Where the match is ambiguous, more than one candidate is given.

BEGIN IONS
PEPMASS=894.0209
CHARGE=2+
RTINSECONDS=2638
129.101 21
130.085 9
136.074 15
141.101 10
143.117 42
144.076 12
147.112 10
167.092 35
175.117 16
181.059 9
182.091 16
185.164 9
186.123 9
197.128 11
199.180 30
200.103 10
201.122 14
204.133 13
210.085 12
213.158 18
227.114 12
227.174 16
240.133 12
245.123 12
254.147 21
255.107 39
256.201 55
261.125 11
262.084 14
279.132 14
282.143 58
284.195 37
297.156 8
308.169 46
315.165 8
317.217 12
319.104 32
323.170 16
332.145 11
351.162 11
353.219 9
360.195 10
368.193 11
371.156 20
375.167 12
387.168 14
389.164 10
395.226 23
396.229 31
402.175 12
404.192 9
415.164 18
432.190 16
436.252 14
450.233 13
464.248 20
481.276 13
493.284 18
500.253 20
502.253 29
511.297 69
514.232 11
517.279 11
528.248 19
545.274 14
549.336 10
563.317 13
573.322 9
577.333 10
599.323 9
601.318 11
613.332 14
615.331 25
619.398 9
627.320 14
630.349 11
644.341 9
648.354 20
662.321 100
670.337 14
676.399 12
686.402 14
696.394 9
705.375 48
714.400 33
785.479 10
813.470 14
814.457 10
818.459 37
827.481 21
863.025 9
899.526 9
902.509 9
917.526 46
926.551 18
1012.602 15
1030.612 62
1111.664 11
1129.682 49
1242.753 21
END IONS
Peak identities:
ion	m/z
y1 +K	147.112
y2 +G	204.133
y3 +L	317.217
y4 +H[Carbamidomethyl]	511.297
y5 +H	648.354
y6 +G	705.375
y7 +L	818.459
y8 +V	917.526
y9 +I	1030.612
y10 +V	1129.682
y11 +I	1242.753
b2 +LL	227.174
b3 +G	284.195
b5 +NM[Oxidation]	545.274
y1-H2O	129.101
y1-NH3	130.085
y2-H2O	186.123
y4-H2O	493.284
b5-CH4SO	481.276
b5-NH3	528.248
a2	199.180
a3	256.201
a5	517.279
internal LGH	308.169
internal GNM[Oxidation]	319.104
internal M[Oxidation]IV	360.195
internal NM[Oxidation]I	375.167
internal GHH[Carbamidomethyl]	389.164
internal LGNM[Oxidation]	432.190
internal LGHH[Carbamidomethyl]	502.253
Possible sequences:
1. LLGNM[Oxidation]IVIVLGHH[Carbamidomethyl]LGK - 0.90
Modifications: oxidation on M5 and carbamidomethylation on H13 | Elemental formula: C81H139N23O20S | Precursor error: -0.8 ppm | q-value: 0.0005 | Measured neutral mass: 1786.027 Da | Order not fixed by the main ion series: N4-M5

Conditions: enzyme=trypsin. Fragmentation technique: HCD.